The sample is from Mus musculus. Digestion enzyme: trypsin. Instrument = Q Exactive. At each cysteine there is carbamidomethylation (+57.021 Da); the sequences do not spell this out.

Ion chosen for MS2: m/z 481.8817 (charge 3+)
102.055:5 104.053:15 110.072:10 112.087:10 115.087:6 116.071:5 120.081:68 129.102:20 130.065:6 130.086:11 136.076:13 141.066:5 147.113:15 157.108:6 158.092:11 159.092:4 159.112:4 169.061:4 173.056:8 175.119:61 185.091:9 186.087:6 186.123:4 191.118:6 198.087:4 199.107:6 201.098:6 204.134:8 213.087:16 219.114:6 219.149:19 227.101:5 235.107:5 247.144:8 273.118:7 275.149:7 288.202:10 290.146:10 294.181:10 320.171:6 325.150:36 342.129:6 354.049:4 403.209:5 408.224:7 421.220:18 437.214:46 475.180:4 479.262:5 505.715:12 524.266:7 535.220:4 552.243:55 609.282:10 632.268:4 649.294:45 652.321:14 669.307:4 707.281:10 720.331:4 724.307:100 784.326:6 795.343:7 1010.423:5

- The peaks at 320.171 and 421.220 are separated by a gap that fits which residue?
  The gap comes to 101.049. The residue that fits is threonine (T), residue mass 101.048.

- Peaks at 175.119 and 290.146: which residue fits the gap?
  The difference is 115.027, which corresponds to aspartate (D), residue mass 115.027.

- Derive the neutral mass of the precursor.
  Multiplying (m/z − 1.00728) by 3 gives a neutral mass of 1442.623 Da.

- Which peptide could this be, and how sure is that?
  RYTMGDAPDFDR (very high)

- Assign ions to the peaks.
  724.307: b6
120.081: F immonium
175.119: y1
552.243: y4
437.214: y3
649.294: y5
325.150: y5++
421.220: b3
213.087: int(PD)
104.053: M immonium
136.076: Y immonium
158.092: y1-NH3
609.282: b5
112.087: R-NH3 immonium
290.146: y2
707.281: b6-NH3
185.091: int(PD-CO)
173.056: int(GD)
273.118: y2-NH3
795.343: b7
157.108: y1-H2O
320.171: b2
219.114: y3++
403.209: b3-H2O
720.331: y6
535.220: y4-NH3
475.180: int(PDFD)
632.268: y5-NH3

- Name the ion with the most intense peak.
  The annotation at m/z 724.307 is b6, which stands for the first 6 residues (RYTMGD), charge 1+.

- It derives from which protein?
  Glutathione S-transferase Mu 1 (Gstm1, P10649), residues 32 to 43; it is shared, with other genes numbering 1.